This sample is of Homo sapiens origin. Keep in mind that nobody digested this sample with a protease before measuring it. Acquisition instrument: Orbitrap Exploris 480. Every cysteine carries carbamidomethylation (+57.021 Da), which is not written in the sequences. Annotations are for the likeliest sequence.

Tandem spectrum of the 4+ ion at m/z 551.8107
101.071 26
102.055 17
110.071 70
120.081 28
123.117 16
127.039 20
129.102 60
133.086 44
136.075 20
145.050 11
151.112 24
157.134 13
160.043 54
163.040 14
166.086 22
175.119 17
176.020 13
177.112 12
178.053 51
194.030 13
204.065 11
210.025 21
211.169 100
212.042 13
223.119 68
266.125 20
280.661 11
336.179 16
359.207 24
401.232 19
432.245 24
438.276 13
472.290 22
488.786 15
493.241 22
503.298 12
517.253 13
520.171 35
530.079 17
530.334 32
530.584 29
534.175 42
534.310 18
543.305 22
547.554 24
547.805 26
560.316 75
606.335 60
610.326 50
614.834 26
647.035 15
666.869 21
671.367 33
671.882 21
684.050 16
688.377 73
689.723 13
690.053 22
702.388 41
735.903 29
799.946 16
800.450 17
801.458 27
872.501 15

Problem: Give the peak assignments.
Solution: y1 (175.119) | y4 (503.298) | y5 (560.316) | y5^2 (280.661) | y6 (688.377) | y7 (801.458) | y7^2 (401.232) | y8 (872.501) | y11^2 (614.834) | y13^2 (735.903) | y14^2 (799.946) | y17^3 (647.035) | y18^3 (689.723) | b2 (266.125) | b5 (606.335) | b7^2 (432.245) | b8^2 (488.786) | b10^2 (610.326) | b11^2 (666.869) | b12^2 (702.388) | y6-NH3^2 (336.179) | b6-NH3^2 (359.207) | precursor-NH3^4 (547.554) | immonium Q (101.071) | immonium E (102.055) | immonium H (110.071) | precursor-NH3^4 isotope (547.805) | y18^3 isotope (690.053) | y14^2 isotope (800.450)

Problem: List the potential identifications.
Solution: {"HQNLLKELQDLALQGAKER": "very high, 99%"}

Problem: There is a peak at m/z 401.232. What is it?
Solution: m/z 401.232 is assigned as y7^2, that is, the last 7 residues (LQGAKER), charge 2+.

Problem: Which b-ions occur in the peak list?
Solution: b2, b5, b7, b8, b10, b11 and b12.

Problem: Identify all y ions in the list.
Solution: y1, y4, y5, y6, y7, y8, y11, y13, y14, y17 and y18.

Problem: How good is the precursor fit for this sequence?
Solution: Theoretical m/z = 551.8091, thus error = +2.9 ppm.